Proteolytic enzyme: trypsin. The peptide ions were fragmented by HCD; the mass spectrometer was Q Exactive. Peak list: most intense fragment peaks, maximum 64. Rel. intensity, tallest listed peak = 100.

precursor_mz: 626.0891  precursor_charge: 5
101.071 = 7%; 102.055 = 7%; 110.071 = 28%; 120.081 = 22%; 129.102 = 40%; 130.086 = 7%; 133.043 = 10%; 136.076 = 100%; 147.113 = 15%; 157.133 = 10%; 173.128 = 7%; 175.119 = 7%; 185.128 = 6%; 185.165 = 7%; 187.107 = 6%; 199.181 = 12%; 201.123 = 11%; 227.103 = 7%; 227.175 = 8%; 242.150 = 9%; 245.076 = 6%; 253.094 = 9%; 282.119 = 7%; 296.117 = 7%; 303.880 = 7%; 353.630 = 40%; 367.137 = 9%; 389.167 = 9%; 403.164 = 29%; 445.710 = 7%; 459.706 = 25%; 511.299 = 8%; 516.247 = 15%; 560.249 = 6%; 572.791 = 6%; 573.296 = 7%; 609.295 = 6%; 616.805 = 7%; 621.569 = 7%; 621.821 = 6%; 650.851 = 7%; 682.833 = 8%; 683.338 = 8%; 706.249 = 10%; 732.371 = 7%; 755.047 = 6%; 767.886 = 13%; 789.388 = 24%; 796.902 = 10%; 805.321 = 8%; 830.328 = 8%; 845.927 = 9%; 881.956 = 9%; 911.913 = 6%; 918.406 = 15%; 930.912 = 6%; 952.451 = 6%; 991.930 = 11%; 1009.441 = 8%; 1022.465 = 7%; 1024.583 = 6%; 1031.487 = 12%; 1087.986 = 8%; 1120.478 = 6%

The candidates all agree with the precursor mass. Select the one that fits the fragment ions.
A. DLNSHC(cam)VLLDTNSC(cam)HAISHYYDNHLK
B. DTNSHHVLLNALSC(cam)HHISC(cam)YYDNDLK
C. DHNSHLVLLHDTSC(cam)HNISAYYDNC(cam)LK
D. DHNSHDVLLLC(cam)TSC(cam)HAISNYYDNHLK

The answer is D. Looking at matched b and y ions, we get 5 for A, 1 for B, 4 for C and 20 for D.

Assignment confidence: high
Explained peaks: y_1 147.11, y_4 511.30, y_6 789.39, y_7 952.45, y_15^2+ 911.91, y_16^2+ 991.93, b_2 253.09, b_3 367.14, b_5^2+ 296.12, b_6 706.25, b_6^2+ 353.63, b_7 805.32, b_7^2+ 403.16, b_8 918.41, b_8^2+ 459.71, b_9 1031.49, b_9^2+ 516.25, b_10^2+ 572.79, b_16^2+ 930.91, b_19^2+ 1087.99, y_1-H2O 129.10, y_1-NH3 130.09, y_5-NH3 609.30, int(AI-CO) 157.13, int(IS-CO) 173.13, int(AI) 185.13, int(LL-CO) 199.18, int(IS) 201.12, int(LL) 227.18, imm H 110.07, imm C(cam) 133.04, imm Y 136.08, b_10^2+ 13C 573.30